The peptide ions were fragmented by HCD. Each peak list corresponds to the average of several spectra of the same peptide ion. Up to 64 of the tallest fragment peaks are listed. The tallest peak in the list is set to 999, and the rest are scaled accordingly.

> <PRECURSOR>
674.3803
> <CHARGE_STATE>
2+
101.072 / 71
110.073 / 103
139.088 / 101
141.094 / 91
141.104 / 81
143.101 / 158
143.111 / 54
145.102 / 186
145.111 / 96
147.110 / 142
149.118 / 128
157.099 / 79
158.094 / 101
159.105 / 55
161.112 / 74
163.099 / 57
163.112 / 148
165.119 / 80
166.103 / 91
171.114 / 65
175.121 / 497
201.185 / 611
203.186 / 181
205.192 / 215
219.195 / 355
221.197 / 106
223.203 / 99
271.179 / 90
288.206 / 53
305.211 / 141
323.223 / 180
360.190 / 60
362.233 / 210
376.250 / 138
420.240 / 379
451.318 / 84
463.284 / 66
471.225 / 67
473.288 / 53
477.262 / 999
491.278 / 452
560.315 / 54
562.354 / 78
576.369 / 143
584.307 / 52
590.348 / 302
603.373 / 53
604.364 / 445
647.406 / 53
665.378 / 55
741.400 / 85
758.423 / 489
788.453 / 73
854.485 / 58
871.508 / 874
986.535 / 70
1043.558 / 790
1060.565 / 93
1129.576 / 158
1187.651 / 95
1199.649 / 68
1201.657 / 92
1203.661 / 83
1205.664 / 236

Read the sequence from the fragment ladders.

Charge 2+ and m/z 674.3803 put the neutral mass of the precursor at 1346.746 Da.

Starting from water plus a proton (19.018), the y series reads from the C-terminus:
y1 175.121: +156.103 = R
y2 288.206: +113.085 = L/I
y4 473.288: +185.082 = a gap consistent with A + N, or G + Q
y5 560.315: +87.027 = S
y7 758.423: +198.108 = a gap consistent with P + T
y8 871.508: +113.085 = L/I
y9 986.535: +115.027 = D
Difference between MH+ and the last y ion: 361.22 = G with the terminal +304.21

For the b series, read from the N-terminus and start from a proton (1.007):
b1 362.233: +361.226 = G with the terminal +304.21
b2 477.262: +115.029 = D
b3 590.348: +113.086 = L/I
b5 788.453: +198.105 = a gap consistent with P + T
b? 1060.565: +272.112 = unidentified residues
Last b ion to MH+ minus water: 269.18 = a gap consistent with L/I + R

Result: [iTRAQ8plex]-GDL(198.105 Da)S(185.082 Da)LR, incomplete where a mass is shown. Mass does not tell L from I, so L stands for either.

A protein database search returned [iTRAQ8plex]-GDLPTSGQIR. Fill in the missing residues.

PT accounts for the 198.105 gap (calc. 198.100).
GQ accounts for the 185.082 gap (calc. 185.080).
The whole peptide comes to 1346.746 Da, against 1346.746 measured.

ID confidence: 0.99
Annotated peaks:
mz,ion
175.121,y1
288.206,y2
473.288,y4
560.315,y5
758.423,y7
871.508,y8
986.535,y9
362.233,b1
477.262,b2
590.348,b3
788.453,b5
1060.565,b8
158.094,y1-NH3
271.179,y2-NH3
741.400,y7-NH3
854.485,y8-NH3
562.354,a3
665.378,precursor-H2O++
471.225,int. PTSGQ
584.307,int. PTSGQI
101.072,imm. Q
305.211,cleaved tag